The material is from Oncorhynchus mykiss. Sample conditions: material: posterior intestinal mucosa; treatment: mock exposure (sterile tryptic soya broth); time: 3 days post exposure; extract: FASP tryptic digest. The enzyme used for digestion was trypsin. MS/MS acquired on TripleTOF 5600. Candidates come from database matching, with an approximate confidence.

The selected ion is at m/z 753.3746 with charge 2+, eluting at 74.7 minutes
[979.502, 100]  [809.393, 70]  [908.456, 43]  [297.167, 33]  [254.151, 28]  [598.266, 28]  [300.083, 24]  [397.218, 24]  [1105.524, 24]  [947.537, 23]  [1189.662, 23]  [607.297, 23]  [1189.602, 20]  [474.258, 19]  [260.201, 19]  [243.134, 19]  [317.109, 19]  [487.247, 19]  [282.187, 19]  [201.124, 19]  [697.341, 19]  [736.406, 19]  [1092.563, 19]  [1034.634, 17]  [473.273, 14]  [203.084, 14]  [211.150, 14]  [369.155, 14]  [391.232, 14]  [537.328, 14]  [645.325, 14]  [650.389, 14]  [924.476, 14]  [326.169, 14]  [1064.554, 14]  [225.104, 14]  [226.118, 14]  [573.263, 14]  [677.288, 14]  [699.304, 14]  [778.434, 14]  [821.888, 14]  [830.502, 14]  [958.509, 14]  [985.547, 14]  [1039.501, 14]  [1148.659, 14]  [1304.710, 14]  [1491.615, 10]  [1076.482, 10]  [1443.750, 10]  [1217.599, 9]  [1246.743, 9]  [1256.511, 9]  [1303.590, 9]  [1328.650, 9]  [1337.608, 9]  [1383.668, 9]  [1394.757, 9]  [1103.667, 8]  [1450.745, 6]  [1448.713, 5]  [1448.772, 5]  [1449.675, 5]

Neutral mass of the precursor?
In daltons, 1504.735, from (m/z − 1.00728) × 2.

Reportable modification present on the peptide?
No modification to report.

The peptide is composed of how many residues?
Residues: 14.

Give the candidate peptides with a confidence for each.
1. SNDPIAVAMSEMLK: 99%

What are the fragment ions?
  260.201 y2 +LK
  391.232 y3 +M
  809.393 y7
  908.456 y8 +V
  979.502 y9 +A
  1092.563 y10 +I
  317.109 b3 +SND
  697.341 b7
  300.083 b3-NH3
  326.169 int DPI